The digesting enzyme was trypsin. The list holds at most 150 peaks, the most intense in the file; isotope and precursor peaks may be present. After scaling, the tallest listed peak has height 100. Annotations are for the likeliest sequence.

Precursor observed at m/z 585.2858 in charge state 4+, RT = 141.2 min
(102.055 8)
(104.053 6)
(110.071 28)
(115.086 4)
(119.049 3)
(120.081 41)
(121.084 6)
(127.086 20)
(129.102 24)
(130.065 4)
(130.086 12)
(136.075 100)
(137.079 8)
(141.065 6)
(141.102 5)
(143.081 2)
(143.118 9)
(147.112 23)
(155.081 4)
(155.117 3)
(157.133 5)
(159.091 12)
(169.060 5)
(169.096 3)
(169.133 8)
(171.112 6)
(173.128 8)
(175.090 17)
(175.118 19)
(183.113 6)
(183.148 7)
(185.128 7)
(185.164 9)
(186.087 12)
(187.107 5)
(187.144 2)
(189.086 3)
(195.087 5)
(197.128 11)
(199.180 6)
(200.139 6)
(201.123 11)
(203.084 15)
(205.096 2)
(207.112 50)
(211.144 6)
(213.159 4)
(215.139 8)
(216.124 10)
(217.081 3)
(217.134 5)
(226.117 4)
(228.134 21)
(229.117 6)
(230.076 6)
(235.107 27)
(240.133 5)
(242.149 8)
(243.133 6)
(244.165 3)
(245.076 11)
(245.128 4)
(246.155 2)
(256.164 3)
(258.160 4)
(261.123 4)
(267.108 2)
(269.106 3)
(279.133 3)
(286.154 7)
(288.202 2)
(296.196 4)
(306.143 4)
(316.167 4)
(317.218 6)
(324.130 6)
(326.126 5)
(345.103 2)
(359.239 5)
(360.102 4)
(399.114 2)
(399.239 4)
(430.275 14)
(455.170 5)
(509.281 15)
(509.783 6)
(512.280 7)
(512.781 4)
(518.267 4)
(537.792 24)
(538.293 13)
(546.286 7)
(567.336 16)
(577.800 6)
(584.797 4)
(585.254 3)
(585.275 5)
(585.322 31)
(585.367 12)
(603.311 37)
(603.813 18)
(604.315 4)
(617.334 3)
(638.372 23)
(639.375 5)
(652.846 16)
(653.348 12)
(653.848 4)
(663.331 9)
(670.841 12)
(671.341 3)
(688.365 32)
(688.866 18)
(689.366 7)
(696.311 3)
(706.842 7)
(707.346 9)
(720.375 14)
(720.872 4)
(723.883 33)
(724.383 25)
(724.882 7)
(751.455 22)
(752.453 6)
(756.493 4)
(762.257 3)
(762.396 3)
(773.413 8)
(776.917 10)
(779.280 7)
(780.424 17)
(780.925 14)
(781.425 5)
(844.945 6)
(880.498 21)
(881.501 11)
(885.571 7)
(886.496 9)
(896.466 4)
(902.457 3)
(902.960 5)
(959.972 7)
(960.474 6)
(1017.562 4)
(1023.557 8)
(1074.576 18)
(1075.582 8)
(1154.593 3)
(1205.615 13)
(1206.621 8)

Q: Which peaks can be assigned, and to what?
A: 175.118 [y1] | 246.155 [y2] | 359.239 [y3] | 430.275 [y4] | 567.336 [y5] | 638.372 [y6] | 751.455 [y7] | 880.498 [y8] | 1017.562 [y9] | 509.281 [y9++] | 1074.576 [y10] | 537.792 [y10++] | 1205.615 [y11] | 603.311 [y11++] | 652.846 [y12++] | 688.365 [y13++] | 723.883 [y14++] | 780.424 [y15++] | 844.945 [y16++] | 902.457 [y17++] | 959.972 [y18++] | 235.107 [b2] | 306.143 [b3] | 779.280 [b7] | 762.257 [b7-NH3] | 207.112 [a2] | 115.086 [int(AA-CO)] | 143.081 [int(AA)] | 143.118 [int(AV-CO)] | 157.133 [int(LA-CO)] | 171.112 [int(AV)] | 185.128 [int(LA)] | 186.087 [int(AN)] | 195.087 [int(GH)] | 215.139 [int(EL-CO)] | 217.081 [int(DE-CO)] | 230.076 [int(ND)] | 242.149 [int(AAV)] | 243.133 [int(EL)] | 245.076 [int(DE)] | 256.164 [int(LAA)] | 267.108 [int(HE)] | 324.130 [int(GHE)] | 326.126 [int(MGH)] | 345.103 [int(NDD)] | 360.102 [int(DDE)] | 455.170 [int(MGHE)] | 102.055 [E immonium] | 104.053 [M immonium] | 110.071 [H immonium] | 136.075 [Y immonium] | 137.079 [Y immonium M+1] | 509.783 [y9++ M+1] | 538.293 [y10++ M+1] | 603.813 [y11++ M+1] | 604.315 [y11++ M+2] | 639.375 [y6 M+1] | 653.348 [y12++ M+1] | 653.848 [y12++ M+2] | 688.866 [y13++ M+1] | 689.366 [y13++ M+2] | 724.383 [y14++ M+1] | 724.882 [y14++ M+2] | 752.453 [y7 M+1] | 780.925 [y15++ M+1] | 781.425 [y15++ M+2] | 881.501 [y8 M+1] | 902.960 [y17++ M+1] | 960.474 [y18++ M+1] | 1075.582 [y10 M+1] | 1206.621 [y11 M+1]

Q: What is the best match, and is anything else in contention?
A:
- YAANDDELAAVMGHEIAHALAR - firm

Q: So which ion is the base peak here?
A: mz=136.075; ion=Y immonium; description=the immonium ion of tyrosine

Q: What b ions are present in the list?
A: b2, b3 and b7.

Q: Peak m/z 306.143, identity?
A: At m/z 306.143: b3, corresponding to the first 3 residues (YAA), charge 1+.